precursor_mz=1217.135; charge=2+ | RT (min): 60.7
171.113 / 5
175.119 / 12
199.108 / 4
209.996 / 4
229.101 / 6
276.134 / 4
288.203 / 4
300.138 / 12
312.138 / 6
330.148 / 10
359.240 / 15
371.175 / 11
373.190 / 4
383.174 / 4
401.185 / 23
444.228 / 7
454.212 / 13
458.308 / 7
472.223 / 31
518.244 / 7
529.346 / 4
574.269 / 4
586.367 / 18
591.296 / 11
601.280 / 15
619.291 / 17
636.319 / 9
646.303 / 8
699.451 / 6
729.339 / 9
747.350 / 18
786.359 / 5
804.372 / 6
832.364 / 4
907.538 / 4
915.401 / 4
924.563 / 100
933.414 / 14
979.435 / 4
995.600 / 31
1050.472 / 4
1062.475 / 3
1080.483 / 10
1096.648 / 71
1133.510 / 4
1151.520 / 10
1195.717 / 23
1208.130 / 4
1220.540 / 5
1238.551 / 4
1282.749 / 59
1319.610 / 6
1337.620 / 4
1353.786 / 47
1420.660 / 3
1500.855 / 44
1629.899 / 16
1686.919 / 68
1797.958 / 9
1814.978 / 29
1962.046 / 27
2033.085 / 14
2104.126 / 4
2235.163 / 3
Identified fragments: 175.119 y1 +R, 288.203 y2 +I, 359.240 y3 +A, 458.308 y4 +V, 529.346 y5 +A, 586.367 y6 +G, 699.451 y7 +L, 924.563 y9 +PQ, 995.600 y10 +A, 1096.648 y11 +T, 1195.717 y12 +V, 1282.749 y13 +S, 1353.786 y14 +A, 1500.855 y15 +F, 1629.899 y16 +E, 1686.919 y17 +G, 1814.978 y18 +Q, 1962.046 y19 +F, 2033.085 y20 +A, 2104.126 y21 +A, 2235.163 y22 +M, 199.108 b2 +TP, 330.148 b3 +M, 401.185 b4 +A, 472.223 b5 +A, 619.291 b6 +F, 747.350 b7 +Q, 804.372 b8 +G, 933.414 b9 +E, 1080.483 b10 +F, 1151.520 b11 +A, 1238.551 b12 +S, 1337.620 b13 +V, 907.538 y9-NH3, 1797.958 y18-NH3, 312.138 b3-H2O, 383.174 b4-H2O, 454.212 b5-H2O, 601.280 b6-H2O, 729.339 b7-H2O, 786.359 b8-H2O, 915.401 b9-H2O, 1062.475 b10-H2O, 1133.510 b11-H2O, 1220.540 b12-H2O, 1319.610 b13-H2O, 1420.660 b14-H2O, 171.113 a2, 373.190 a4, 444.228 a5, 591.296 a6, 1208.130 precursor-H2O²⁺, 229.101 internal-PM, 276.134 internal-FQ, 300.138 internal-PMA, 371.175 internal-PMAA, 518.244 internal-PMAAF, 646.303 internal-PMAAFQ
Proposed peptide: TPMAAFQGEFASVTAPQLGAVAIR (99%)
Monoisotopic mass: 2432.2522 Da; Intensity explained: 97%; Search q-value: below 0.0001; From protein: Acetyl-CoA C-acyltransferase (H16_A0170, Q0KF99)

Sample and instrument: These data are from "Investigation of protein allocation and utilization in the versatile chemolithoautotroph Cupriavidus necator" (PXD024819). The analysed material came from Cupriavidus necator H16. Experimental condition: strain: H16 (DSM 428); genome: GCA_000009285.2; material: whole cells; setting: chemostat steady state; medium: minimal medium, ammonium limitation (fructose carbon source); dilution rate: 0.25 per hour. Enzymatic digestion was performed using trypsin. The peptide ions were fragmented by HCD; the mass spectrometer was Q Exactive HF.